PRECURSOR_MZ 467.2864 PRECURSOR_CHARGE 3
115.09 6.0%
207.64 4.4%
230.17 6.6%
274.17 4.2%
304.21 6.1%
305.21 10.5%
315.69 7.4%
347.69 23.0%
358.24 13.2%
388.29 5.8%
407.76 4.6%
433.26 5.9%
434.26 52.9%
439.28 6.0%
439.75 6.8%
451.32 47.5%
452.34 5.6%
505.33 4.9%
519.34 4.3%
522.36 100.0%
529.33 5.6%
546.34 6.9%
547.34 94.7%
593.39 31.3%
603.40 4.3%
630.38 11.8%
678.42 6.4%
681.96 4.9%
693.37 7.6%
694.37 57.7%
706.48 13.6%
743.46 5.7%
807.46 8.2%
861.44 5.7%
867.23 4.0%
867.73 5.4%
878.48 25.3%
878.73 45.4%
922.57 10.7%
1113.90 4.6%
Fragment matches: 451.32 is y1 +K[TMTpro], 522.36 is y2 +A, 593.39 is y3 +A, 706.48 is y4 +L, 434.26 is b1 +[TMTpro]-E, 547.34 is b2 +I, 694.37 is b3 +M[Oxidation], 807.46 is b4 +L, 878.48 is b5 +A, 505.33 is y2-NH3, 529.33 is b2-H2O, 630.38 is b3-CH4SO, 743.46 is b4-CH4SO, 519.34 is a2, 305.21 is whole tag
Proposed sequence: [TMTpro]-EIM[Oxidation]LAAK[TMTpro] 99%
PTMs: a TMTpro tag on the N-terminus, oxidation on M3 and a TMTpro tag on K7; Molecular formula: C50[13C]14H112N10[15N]4O17S; Intensity explained: 69%; Organism: Homo sapiens; Order not fixed by the main ion series: none

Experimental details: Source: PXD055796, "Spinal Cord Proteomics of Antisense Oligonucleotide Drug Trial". The origin of the sample is Homo sapiens. Sample conditions: run type: fraction series; material: spinal cord tissue; extract: high-pH reversed-phase peptide fraction; fraction: 06. Protease for the digest: trypsin. These are HCD spectra acquired on Orbitrap Astral.